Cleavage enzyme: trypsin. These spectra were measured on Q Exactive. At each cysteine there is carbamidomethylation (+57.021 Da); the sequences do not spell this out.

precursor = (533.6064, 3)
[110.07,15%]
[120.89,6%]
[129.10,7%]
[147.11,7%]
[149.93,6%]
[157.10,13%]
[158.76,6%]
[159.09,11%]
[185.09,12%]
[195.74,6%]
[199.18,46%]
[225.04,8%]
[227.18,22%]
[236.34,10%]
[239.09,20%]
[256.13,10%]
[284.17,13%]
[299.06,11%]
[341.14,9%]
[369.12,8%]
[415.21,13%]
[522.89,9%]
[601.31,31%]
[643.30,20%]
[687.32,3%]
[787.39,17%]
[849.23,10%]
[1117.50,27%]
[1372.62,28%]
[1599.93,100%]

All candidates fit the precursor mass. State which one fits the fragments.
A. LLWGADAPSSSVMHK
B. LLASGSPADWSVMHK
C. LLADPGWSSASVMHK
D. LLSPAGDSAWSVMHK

D fits best. Number of matched b and y ions: 6 for A, 7 for B, 6 for C and 9 for D.

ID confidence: 0.99
Peak labels: y1 = 147.11, y2 = 284.17, y3 = 415.21, y5 = 601.31, y6 = 787.39, y10 = 1117.50, y12(2+) = 643.30, y13 = 1372.62, b2 = 227.18, y1-H2O = 129.10, a2 = 199.18, internal SP-CO = 157.10, internal SP = 185.09, internal SPA = 256.13, internal PAGD = 341.14, Imm-H = 110.07, Imm-W = 159.09